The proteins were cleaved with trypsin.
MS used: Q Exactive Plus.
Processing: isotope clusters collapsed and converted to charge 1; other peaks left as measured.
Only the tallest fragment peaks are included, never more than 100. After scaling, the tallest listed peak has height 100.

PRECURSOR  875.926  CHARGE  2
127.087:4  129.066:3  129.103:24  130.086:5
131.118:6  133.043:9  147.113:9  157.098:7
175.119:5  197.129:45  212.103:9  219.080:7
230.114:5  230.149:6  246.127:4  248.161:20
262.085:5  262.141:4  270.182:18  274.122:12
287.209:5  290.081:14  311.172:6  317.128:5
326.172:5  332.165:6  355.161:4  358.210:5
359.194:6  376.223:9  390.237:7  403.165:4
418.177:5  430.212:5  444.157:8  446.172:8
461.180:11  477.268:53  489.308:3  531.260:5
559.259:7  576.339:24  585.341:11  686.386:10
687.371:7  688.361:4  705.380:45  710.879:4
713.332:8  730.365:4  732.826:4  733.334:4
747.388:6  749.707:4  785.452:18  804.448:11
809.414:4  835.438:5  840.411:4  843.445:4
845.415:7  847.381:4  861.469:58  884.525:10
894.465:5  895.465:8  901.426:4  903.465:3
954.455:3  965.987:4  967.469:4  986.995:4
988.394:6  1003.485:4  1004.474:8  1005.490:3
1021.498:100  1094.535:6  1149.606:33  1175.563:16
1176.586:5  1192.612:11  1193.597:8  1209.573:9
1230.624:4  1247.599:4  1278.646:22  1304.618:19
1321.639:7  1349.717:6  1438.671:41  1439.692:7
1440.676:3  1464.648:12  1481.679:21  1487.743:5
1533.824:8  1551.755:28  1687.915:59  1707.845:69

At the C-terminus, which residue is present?
It is lysine (K).

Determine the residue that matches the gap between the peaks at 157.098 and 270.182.
The step is 113.084; leucine or isoleucine (L/I) has residue mass 113.084 and matches it.

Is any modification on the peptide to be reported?
Yes, namely carbamidomethylation on C4, carbamylation on K6 and carbamidomethylation on C7.

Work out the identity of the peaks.
147.113 (y1); 248.161 (y2); 376.223 (y3); 477.268 (y4); 576.339 (y5); 705.380 (y6); 804.448 (y7); 861.469 (y8); 1021.498 (y9); 1192.612 (y10); 1321.639 (y11); 1481.679 (y12); 157.098 (b2); 270.182 (b3); 430.212 (b4); 559.259 (b5); 730.365 (b6); 130.086 (y1-NH3); 230.149 (y2-H2O); 358.210 (y3-H2O); 359.194 (y3-NH3); 687.371 (y6-H2O); 688.361 (y6-NH3); 1003.485 (y9-H2O); 1004.474 (y9-NH3); 1175.563 (y10-NH3); 1304.618 (y11-NH3); 1464.648 (y12-NH3); 732.826 (y12-NH3^2); 713.332 (b6-NH3); 129.103 (a2); 531.260 (a5); 212.103 (int(TQ-H2O)); 230.114 (int(TQ)); 246.127 (int(IC[Carbamidomethyl]-CO)); 262.085 (int(C[Carbamidomethyl]E-CO)); 274.122 (int(IC[Carbamidomethyl])); 290.081 (int(C[Carbamidomethyl]E)); 317.128 (int(C[Carbamidomethyl]GV)); 403.165 (int(IC[Carbamidomethyl]E)); 446.172 (int(C[Carbamidomethyl]GVE)); 461.180 (int(C[Carbamidomethyl]EK[Carbamyl])); 133.043 (immonium C(cam)); 733.334 (y12-NH3^2 13C)

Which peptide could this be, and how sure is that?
{"GVIC[Carbamidomethyl]EK[Carbamyl]C[Carbamidomethyl]GVEVTQTK": "probable, 90%"}

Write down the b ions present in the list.
b2, b3, b4, b5 and b6.

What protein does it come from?
DNA-directed RNA polymerase subunit beta' (rpoC, A0A7H8UAG5), residues 82 to 96.

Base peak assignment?
Peak at m/z 1021.498, assigned y9: the last 9 residues (CGVEVTQTK), charge 1+.

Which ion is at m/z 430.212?
The ion at m/z 430.212 is b4, corresponding to the first 4 residues (GVIC), charge 1+.